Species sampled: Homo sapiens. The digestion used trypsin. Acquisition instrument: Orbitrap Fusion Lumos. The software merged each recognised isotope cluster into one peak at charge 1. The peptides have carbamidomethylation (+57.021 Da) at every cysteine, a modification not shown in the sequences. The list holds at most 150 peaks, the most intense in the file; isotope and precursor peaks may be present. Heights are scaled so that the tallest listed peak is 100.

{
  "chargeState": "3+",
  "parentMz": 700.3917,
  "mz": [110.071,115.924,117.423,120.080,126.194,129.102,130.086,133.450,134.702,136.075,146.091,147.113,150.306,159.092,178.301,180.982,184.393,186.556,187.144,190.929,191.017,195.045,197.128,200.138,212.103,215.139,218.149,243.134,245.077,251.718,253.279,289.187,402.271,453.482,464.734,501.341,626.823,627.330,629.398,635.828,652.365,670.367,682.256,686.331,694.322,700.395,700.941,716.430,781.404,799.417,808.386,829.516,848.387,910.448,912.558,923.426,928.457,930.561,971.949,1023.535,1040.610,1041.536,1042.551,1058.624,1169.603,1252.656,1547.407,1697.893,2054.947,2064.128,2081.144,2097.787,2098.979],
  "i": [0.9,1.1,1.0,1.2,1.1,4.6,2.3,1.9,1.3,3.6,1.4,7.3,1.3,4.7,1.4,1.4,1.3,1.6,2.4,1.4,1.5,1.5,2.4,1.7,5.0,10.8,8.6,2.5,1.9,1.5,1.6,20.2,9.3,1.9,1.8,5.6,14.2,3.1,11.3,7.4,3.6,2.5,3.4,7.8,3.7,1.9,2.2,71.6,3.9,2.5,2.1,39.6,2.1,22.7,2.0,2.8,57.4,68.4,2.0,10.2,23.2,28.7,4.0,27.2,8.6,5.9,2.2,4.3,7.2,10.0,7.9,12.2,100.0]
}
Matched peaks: 147.113 = y1 +K | 218.149 = y2 +A | 289.187 = y3 +A | 402.271 = y4 +L | 501.341 = y5 +V | 629.398 = y6 +Q | 716.430 = y7 +S | 829.516 = y8 +L | 930.561 = y9 +T | 1058.624 = y10 +Q | 243.134 = b2 +EL | 799.417 = b7 | 928.457 = b8 +E | 464.734 = b8^2 | 1041.536 = b9 +I | 1169.603 = b10 +Q | 635.828 = b11^2 +T | 1697.893 = b15 | 129.102 = y1-H2O | 130.086 = y1-NH3 | 200.138 = y2-H2O | 912.558 = y9-H2O | 1040.610 = y10-H2O | 652.365 = b6-H2O | 781.404 = b7-H2O | 910.448 = b8-H2O | 1023.535 = b9-H2O | 626.823 = b11-H2O^2 | 215.139 = a2 | 700.395 = p^3 | 627.330 = b11-H2O^2 13C
Matches:
1. ELAKVEEEIQTLSQVLAAK: very high, 99%
Modifications: none
Formula: C92H159N23O32
Theoretical neutral mass: 2098.1522 Da
Precursor error: +0.5 ppm
Intensity explained: 68%
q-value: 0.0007
Order taken from the database: E1-L2, A3-E7